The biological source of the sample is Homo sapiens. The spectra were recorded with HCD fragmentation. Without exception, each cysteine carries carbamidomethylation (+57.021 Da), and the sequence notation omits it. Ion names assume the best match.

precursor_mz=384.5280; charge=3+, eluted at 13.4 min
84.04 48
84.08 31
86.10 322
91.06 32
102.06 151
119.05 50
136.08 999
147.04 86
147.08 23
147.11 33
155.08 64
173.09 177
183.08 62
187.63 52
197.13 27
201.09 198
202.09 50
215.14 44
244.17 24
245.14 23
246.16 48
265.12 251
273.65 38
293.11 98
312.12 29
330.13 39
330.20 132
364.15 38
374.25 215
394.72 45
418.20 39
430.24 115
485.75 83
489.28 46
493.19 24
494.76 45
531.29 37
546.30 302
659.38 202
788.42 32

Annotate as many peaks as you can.
84.04 (imm E-H2O) | 84.08 (imm K-NH3) | 86.10 (imm L/I) | 102.06 (imm E) | 136.08 (imm Y) | 147.11 (y1) | 173.09 (internal EA-CO) | 183.08 (internal EA-H2O) | 187.63 (y3++) | 201.09 (internal EA) | 245.14 (y4++) | 265.12 (a2) | 273.65 (y5++) | 293.11 (b2) | 312.12 (internal EAE-H2O) | 330.13 (internal EAE) | 330.20 (y6++) | 364.15 (b3) | 374.25 (y3) | 394.72 (y7++) | 430.24 (y8++) | 485.75 (y9-H2O++) | 489.28 (y4) | 493.19 (b4) | 494.76 (y9++) | 546.30 (y5) | 659.38 (y6) | 788.42 (y7)

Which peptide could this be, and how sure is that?
  YEAELGDARK (0.99)

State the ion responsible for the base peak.
The ion imm Y accounts for m/z 136.08: the immonium ion of tyrosine.

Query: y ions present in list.
y1, y3, y4, y5, y6, y7, y8 and y9.